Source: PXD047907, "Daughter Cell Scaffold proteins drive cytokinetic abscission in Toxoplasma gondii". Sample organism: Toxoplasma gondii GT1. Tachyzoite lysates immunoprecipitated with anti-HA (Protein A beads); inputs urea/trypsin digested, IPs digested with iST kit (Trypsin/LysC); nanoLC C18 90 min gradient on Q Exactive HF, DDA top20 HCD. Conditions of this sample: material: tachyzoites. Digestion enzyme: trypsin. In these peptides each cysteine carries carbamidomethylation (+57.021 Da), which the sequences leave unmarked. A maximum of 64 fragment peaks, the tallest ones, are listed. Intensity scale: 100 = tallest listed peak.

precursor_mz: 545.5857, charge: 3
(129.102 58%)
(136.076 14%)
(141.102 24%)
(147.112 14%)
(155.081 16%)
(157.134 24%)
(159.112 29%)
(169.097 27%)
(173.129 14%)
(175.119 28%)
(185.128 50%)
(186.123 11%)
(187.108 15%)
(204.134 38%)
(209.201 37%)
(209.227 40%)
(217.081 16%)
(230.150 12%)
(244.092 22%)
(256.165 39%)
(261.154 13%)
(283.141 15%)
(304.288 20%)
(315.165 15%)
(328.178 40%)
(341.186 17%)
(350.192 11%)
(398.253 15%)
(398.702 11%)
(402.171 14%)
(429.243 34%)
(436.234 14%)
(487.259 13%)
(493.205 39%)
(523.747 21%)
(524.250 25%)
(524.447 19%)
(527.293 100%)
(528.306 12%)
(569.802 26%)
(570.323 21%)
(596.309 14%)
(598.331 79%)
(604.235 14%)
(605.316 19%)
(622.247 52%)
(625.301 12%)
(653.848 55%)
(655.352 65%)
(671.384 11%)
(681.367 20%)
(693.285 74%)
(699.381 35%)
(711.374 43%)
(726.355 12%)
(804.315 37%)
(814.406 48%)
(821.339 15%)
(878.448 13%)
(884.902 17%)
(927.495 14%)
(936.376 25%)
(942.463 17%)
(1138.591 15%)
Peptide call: RLAGEATDQAECEGK
ID confidence: 0.99
Elemental formula: C64H107N21O27S
Error: -0.8 ppm
Cleavages seen: 10 of 14
Taxon: Toxoplasma gondii
Assignments: 129.10 y1-H2O; 147.11 y1; 157.13 LA-CO internal; 185.13 LA internal; 186.12 y2-H2O; 187.11 y2-NH3; 204.13 y2; 217.08 TD internal; 244.09 DQ internal; 315.17 y3-H2O; 341.19 b7-H2O++; 350.19 b7++; 398.25 b4; 398.70 b8-H2O++; 402.17 y7-H2O++; 493.21 y4; 527.29 b5; 598.33 b6; 604.24 y5-H2O; 622.25 y5; 671.38 a7; 681.37 b7-H2O; 693.29 y6; 699.38 b7; 804.32 y7-NH3; 814.41 b8; 821.34 y7; 936.38 y8; 942.46 b9